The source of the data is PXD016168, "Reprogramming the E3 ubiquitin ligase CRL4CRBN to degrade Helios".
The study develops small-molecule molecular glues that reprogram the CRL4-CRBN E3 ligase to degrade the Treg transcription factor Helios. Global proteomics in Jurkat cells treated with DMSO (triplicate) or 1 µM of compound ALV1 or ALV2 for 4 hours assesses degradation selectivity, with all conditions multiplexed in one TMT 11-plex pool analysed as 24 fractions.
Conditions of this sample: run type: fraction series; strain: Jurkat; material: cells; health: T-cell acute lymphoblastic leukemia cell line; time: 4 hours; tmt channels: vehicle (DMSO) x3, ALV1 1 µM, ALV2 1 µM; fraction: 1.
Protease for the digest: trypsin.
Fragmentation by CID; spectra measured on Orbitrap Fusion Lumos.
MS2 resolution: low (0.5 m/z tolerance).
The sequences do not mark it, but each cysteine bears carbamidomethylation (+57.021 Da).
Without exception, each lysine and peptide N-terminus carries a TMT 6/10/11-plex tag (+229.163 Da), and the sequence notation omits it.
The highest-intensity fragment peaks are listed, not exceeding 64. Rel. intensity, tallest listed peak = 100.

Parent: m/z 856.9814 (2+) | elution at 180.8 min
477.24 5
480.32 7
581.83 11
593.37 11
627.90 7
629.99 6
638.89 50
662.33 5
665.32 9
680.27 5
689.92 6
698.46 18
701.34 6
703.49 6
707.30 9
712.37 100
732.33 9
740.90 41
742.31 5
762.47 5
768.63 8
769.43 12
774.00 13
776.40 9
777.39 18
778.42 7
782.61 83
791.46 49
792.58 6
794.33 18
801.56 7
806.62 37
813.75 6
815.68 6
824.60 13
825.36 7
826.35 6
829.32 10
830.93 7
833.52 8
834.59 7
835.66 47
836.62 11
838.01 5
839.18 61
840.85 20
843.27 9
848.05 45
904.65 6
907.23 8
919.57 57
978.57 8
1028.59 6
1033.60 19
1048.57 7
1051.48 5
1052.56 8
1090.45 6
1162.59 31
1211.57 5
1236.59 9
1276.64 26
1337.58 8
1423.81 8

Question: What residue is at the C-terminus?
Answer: Leucine or isoleucine (L/I).

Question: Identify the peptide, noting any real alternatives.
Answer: HLLNVINENFGTL (confidence 99%)

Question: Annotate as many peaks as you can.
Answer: 680.27 y6, 794.33 y7, 480.32 b2, 593.37 b3, 707.30 b4, 806.62 b5, 919.57 b6, 1033.60 b7, 1162.59 b8, 581.83 b8++, 1276.64 b9, 638.89 b9++, 1423.81 b10, 712.37 b10++, 740.90 b11++, 791.46 b12++, 662.33 y6-H2O, 776.40 y7-H2O, 777.39 y7-NH3, 848.05 precursor-H2O++

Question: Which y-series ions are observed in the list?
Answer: y6 and y7.

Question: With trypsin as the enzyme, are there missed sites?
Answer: No site was missed.